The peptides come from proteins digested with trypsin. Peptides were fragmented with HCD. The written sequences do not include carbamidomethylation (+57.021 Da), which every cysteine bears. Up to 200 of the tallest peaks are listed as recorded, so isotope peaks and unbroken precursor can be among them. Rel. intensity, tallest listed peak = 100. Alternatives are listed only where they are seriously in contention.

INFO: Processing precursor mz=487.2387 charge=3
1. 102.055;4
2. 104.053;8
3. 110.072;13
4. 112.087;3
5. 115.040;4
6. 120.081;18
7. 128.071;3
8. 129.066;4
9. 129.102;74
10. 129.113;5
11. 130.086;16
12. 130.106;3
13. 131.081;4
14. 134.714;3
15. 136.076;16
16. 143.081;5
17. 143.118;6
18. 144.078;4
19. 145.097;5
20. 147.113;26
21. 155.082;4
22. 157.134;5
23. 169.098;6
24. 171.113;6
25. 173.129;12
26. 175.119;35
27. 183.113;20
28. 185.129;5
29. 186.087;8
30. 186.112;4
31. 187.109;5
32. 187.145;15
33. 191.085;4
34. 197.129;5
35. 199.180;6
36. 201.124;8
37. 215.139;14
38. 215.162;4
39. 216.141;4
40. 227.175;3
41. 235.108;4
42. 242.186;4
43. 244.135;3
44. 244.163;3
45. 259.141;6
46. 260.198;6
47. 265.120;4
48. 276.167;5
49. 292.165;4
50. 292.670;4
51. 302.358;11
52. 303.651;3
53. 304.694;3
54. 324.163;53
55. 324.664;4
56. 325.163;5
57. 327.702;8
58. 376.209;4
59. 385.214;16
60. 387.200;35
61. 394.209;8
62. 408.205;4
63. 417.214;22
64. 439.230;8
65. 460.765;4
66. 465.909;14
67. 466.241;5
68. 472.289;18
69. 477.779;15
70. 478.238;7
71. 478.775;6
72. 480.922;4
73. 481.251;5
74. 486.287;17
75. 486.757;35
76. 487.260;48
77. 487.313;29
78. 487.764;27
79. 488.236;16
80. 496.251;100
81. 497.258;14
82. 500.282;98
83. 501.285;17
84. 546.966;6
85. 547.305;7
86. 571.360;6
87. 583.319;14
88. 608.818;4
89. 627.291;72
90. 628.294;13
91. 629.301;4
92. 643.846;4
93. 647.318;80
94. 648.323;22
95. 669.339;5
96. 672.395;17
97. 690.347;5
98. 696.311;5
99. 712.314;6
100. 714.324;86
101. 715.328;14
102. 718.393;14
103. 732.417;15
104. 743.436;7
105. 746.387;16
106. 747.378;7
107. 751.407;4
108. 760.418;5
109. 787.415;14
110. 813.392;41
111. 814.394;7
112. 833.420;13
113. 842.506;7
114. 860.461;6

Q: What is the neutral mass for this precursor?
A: The calculation (m/z − 1.00728) × 3 returns 1458.694 Da.

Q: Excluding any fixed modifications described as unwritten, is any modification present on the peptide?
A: Yes. Modification entry: oxidation on M5.

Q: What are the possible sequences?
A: RTELM[+15.9949]VSMGYTR
Estimated confidence: very strong, 99%
Close rivals: none

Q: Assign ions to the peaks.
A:
- y4, 496.251
- b4, 500.282
- y6, 714.324
- b5, 647.318
- y5, 627.291
- b5++, 324.163
- y7, 813.392
- y1, 175.119
- b3, 387.200
- b7++, 417.214
- b5 13C, 648.323
- a4, 472.289
- b4 13C, 501.285
- b6, 746.387
- Imm-Y, 136.076
- precursor-CH4SO+++, 465.909
- a6, 718.393
- y6 13C, 715.328
- b5-CH4SO, 583.319
- y4 13C, 497.258
- b7, 833.420
- y5 13C, 628.294
- y3, 439.230
- Imm-M, 104.053
- y4-H2O, 478.238
- y7 13C, 814.394
- y2-NH3, 259.141
- internal VS-H2O, 169.098
- a1, 129.113
- y6-H2O, 696.311
- precursor-CH4SO+++ 13C, 466.241
- y2, 276.167
- internal VS, 187.109
- y5 13C2, 629.301
- Imm-E, 102.055
- b7-H2O++, 408.205
- internal YT, 265.120
- b5++ 13C, 324.664
- Imm-R-NH3, 112.087